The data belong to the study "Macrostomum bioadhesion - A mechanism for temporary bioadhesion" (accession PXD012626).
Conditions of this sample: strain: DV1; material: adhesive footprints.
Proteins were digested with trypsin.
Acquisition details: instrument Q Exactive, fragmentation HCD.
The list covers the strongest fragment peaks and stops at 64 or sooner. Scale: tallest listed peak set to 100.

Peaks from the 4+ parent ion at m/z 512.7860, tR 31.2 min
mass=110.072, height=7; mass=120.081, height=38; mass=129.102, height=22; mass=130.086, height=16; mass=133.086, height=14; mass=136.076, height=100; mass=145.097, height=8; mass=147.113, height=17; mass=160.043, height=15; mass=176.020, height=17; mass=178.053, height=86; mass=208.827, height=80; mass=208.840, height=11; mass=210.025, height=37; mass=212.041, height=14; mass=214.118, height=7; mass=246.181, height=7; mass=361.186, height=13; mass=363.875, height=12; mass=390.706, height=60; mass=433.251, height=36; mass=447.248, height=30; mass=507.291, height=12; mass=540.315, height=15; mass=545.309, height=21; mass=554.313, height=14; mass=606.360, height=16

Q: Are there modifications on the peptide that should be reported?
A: Yes. The peptide carries the following: carbamidomethylation on C2.

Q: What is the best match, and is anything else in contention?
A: RC[Carbamidomethyl]IRGHIITYTAVNFVK
ID confidence: 99%

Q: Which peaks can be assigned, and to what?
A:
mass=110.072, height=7 [imm H]; mass=120.081, height=38 [imm F]; mass=129.102, height=22 [y1-H2O]; mass=130.086, height=16 [y1-NH3]; mass=133.086, height=14 [n/a]; mass=136.076, height=100 [imm Y]; mass=145.097, height=8 [n/a]; mass=147.113, height=17 [y1]; mass=160.043, height=15 [n/a]; mass=176.020, height=17 [n/a]; mass=178.053, height=86 [n/a]; mass=208.827, height=80 [n/a]; mass=208.840, height=11 [n/a]; mass=210.025, height=37 [n/a]; mass=212.041, height=14 [n/a]; mass=214.118, height=7 [internal VN]; mass=246.181, height=7 [y2]; mass=361.186, height=13 [internal VNF]; mass=363.875, height=12 [n/a]; mass=390.706, height=60 [b6^2]; mass=433.251, height=36 [n/a]; mass=447.248, height=30 [b7^2]; mass=507.291, height=12 [y4]; mass=540.315, height=15 [n/a]; mass=545.309, height=21 [b9-H2O^2]; mass=554.313, height=14 [b9^2]; mass=606.360, height=16 [y5]

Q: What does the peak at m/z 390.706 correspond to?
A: The identity of the m/z 390.706 peak is b6^2: the first 6 residues (RCIRGH), charge 2+.

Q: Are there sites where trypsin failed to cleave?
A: It contains 2, located after R1 and R4.